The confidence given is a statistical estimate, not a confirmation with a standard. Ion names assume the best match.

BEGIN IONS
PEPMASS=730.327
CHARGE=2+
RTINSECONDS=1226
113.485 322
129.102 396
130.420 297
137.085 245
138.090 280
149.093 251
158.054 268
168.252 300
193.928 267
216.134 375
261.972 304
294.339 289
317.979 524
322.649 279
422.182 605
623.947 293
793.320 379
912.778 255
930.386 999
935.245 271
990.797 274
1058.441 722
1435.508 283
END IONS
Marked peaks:
y3 +SC(+57.02)R: 422.182
y6 +QQD: 793.320
y7 +H: 930.386
y8 +Q: 1058.441
b2 +SK: 216.134
Top hit: SKWQHQQDSC(+57.02)R
Assignment confidence: firm
Other candidates: -
Cleavages seen: 5 of 10; Termini: one end was not made by the enzyme

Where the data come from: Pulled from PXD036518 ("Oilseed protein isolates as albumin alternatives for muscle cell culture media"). Recorded for this sample: organism: Glycine max; material: soybean protein isolate; extract: alkaline extraction, acid precipitation, soluble at pH 7.2, ultrafiltration 3 kDa. The protein sample was treated with trypsin for digestion. Mass spectrometer Orbitrap Exploris 480, fragmentation HCD.